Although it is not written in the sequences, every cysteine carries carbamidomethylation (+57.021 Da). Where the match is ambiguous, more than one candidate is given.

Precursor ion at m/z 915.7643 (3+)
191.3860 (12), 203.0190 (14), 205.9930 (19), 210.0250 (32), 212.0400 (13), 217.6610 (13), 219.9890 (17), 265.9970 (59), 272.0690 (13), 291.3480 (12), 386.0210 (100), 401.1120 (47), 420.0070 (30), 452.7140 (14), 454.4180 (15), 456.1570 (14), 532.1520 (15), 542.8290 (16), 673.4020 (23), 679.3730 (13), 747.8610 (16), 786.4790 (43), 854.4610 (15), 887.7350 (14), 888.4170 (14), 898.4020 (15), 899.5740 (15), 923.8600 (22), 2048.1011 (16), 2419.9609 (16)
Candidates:
1. CQ[Ammonia-loss]EMEQEAKEQATDNAILEQIRK (0.40)
Measured neutral mass: 2744.271 Da
Fragment matches: 673.4020 y5 | 786.4790 y6 | 899.5740 y7 | 542.8290 y9^2 | 272.0690 b2 | 401.1120 b3 | 532.1520 b4 | 923.8600 b16^2

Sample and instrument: Taxon: Arabidopsis thaliana. Immunoprecipitated proteins precipitated in methanol/ammonium acetate, reduced, alkylated, trypsin digested; nanoLC C18 (Easy-nLC 1000) on Q Exactive Plus, positive mode, DDA top10 HCD. Digestion was done with trypsin.